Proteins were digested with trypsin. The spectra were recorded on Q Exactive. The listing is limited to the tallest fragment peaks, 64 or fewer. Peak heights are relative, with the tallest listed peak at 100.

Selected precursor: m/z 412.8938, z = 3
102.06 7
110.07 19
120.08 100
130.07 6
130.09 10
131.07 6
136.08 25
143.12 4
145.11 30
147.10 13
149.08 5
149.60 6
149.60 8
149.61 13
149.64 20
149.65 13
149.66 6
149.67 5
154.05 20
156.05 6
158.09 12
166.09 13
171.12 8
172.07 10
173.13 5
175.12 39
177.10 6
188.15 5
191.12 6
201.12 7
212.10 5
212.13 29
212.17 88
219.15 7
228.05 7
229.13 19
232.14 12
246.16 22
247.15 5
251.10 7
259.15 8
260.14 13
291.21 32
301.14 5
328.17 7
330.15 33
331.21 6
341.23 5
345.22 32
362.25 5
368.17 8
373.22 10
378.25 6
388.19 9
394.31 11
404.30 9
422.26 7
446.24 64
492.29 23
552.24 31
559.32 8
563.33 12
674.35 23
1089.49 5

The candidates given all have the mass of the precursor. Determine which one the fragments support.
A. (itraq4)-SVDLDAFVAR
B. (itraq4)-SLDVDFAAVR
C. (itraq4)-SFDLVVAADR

The answer is (itraq4)-SVDLDAFVAR, option A. Count of matched b and y ions: 10 for A, 6 for B and 2 for C.

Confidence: near certain
Fragment ions: y1 at 175.12, y2 at 246.16, y3 at 345.22, y4 at 492.29, y5 at 563.33, b1 at 232.14, b2 at 331.21, b3 at 446.24, b4 at 559.32, b5 at 674.35, y1-NH3 at 158.09, y2-NH3 at 229.13, immonium F at 120.08, intact tag at 145.11